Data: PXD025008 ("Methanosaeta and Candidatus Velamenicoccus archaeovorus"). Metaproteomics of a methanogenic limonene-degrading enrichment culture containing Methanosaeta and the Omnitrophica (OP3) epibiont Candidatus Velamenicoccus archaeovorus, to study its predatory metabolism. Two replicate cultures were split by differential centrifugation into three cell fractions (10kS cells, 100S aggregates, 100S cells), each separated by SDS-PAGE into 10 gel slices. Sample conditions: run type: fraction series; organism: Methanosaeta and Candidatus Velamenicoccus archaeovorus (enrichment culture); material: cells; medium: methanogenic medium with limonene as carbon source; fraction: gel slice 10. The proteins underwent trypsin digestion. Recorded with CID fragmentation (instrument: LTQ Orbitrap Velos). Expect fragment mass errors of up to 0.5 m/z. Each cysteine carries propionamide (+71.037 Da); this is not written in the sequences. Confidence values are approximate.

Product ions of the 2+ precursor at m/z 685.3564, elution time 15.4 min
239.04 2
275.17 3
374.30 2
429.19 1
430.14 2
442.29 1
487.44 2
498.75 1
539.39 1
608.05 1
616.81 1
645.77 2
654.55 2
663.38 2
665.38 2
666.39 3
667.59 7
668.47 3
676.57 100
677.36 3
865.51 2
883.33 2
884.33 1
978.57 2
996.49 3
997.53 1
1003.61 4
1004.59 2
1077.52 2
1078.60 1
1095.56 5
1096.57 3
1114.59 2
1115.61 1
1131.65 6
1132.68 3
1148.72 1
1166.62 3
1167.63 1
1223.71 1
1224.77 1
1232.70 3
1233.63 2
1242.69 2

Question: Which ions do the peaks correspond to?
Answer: 275.17 = y3; 374.30 = y4; 487.44 = y5; 1003.61 = y10; 1131.65 = y11; 1232.70 = y12; 239.04 = b2; 883.33 = b8; 996.49 = b9; 1095.56 = b10; 1166.62 = b11; 1114.59 = y11-NH3; 666.39 = b6-NH3; 676.57 = p-H2O++; 884.33 = b8 isotope; 997.53 = b9 isotope; 1004.59 = y10 isotope; 1096.57 = b10 isotope; 1115.61 = y11-NH3 isotope; 1132.68 = y11 isotope; 1167.63 = b11 isotope; 1233.63 = y12 isotope

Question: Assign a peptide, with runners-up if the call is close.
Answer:
#1 HTQSNDTVLVAGK [near certain]

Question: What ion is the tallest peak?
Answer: m/z 676.57 is identified as p-H2O++, representing the whole peptide after loss of water.

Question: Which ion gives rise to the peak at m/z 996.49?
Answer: m/z 996.49 is identified as b9, representing the first 9 residues (HTQSNDTVL), charge 1+.

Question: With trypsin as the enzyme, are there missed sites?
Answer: It has none.